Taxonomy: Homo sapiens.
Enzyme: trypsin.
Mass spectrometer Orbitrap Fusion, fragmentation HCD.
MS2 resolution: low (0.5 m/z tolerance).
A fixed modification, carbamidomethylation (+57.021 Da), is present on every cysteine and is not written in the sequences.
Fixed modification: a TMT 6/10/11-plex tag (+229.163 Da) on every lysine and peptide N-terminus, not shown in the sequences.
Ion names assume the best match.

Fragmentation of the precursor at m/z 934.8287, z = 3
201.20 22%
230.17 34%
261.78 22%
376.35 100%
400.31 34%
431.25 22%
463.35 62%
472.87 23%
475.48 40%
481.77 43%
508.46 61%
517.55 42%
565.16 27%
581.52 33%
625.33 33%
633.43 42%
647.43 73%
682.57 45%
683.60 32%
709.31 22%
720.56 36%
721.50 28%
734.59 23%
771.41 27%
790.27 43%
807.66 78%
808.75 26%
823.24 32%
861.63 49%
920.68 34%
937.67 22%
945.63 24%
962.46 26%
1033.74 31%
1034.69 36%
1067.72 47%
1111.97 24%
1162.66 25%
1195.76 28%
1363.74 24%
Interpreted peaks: 376.35 y1; 463.35 y2; 633.43 y4; 720.56 y5; 807.66 y6; 920.68 y7; 1067.72 y8; 1195.76 y9; 400.31 b2; 861.63 b6; 431.25 b6²⁺; 962.46 b7; 581.52 b9²⁺; 1363.74 b11; 682.57 b11²⁺; 808.75 y6 iso1
Rank 1: VAM(+15.99)QDATAQMAMLQFISSGLSK
Probability: 99%
Also possible: none
Theoretical neutral mass: 2801.4531 Da
Precursor error: +4.0 ppm
Matched intensity: 46%
Protein's organism: Homo sapiens
Precursor neutral mass: 2801.464 Da
Order not fixed by the main ion series: V1-A2, M3-A6, A8-Q9, M10-A11, M12-L13, G19-L20